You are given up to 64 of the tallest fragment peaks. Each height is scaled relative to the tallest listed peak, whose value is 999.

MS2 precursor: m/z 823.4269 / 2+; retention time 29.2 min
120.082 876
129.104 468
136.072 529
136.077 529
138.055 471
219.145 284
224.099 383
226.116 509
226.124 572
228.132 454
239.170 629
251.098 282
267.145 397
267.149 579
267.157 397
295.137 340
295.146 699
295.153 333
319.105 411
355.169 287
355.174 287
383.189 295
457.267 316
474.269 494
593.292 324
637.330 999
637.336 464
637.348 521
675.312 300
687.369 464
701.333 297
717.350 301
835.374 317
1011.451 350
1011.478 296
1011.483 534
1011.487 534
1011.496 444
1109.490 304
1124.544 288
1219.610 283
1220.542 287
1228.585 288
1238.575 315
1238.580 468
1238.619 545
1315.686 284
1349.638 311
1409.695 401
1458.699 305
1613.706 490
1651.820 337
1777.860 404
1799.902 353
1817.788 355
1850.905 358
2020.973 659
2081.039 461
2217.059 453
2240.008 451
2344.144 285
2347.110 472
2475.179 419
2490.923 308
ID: FFINLSATDYPTRT
How sure: 0.90
Also possible: none
Modified residues: none; Calculated mass: 1644.8148 Da; Error: +14.9 ppm; Precursor neutral mass: 1644.839 Da
Assignments: y5 637.330; F immonium 120.082; b2 295.146; a2 267.149; y11 1238.619; Y immonium 136.077; y4 474.269; y9 1011.478; y10 1124.544

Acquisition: Source species: Homo sapiens. Digestion enzyme: none used. Data were collected on TripleTOF 5600.